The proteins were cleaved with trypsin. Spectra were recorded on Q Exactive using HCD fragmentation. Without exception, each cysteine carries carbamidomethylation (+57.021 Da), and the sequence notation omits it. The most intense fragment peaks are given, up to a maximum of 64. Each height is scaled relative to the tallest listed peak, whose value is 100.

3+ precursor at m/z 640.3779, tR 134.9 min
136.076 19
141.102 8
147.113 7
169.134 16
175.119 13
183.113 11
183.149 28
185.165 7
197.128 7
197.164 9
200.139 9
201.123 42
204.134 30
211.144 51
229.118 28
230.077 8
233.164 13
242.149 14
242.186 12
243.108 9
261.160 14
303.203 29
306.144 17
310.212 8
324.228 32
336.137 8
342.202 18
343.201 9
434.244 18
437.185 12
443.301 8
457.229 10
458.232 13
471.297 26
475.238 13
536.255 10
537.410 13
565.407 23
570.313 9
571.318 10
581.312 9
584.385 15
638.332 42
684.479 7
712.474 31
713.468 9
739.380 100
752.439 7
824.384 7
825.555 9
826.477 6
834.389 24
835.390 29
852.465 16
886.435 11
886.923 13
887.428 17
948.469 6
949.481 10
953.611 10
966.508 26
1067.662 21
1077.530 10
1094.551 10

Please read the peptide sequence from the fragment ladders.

With m/z 640.3779 and charge 3+, the precursor has a neutral mass of 1918.112 Da.

Stepping through the y ions from the C-terminus, beginning from water plus a proton (19.018):
y1 147.113: +128.095 = K
y2 204.134: +57.021 = G
y3 303.203: +99.069 = V
y4 434.244: +131.041 = M
y5 581.312: +147.068 = F
y6 638.332: +57.020 = G
y7 739.380: +101.048 = T
y8 852.465: +113.085 = L/I
y9 966.508: +114.043 = N
Spacing between the final y ion and MH+: 952.61 = an open gap

b ions: N-terminus first, starting mass one proton (1.007):
b2 242.186: +241.179 = possibly K + L/I
b ion 565.407: +323.221 = an open gap
b ion 712.474: +147.067 = F
b ion 825.555: +113.081 = L/I
b ion 953.611: +128.056 = Q
b ion 1067.662: +114.051 = N

These singly charged ions give only part of the sequence: {241.179}{323.221}FLQNLTGFMVGK. L is written for L/I.

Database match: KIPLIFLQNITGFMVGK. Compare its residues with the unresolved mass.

Gap 241.179 -> KI (241.179)
Gap 323.221 -> PLI (323.221)
The whole peptide comes to 1918.111 Da, against 1918.112 measured.

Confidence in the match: confident
Peak annotations: 147.113 y1+; 204.134 y2+; 242.186 b2+; 303.203 y3+; 306.144 int(TGF); 324.228 int(IPL); 336.137 int(GFM); 434.244 y4+; 437.185 int(TGFM); 471.297 int(PLIF); 537.410 a5+; 565.407 b5+; 581.312 y5+; 638.332 y6+; 684.479 a6+; 712.474 b6+; 739.380 y7+; 825.555 b7+; 852.465 y8+; 949.481 y9-NH3+; 953.611 b8+; 966.508 y9+; 1067.662 b9+; 1077.530 y10-NH3+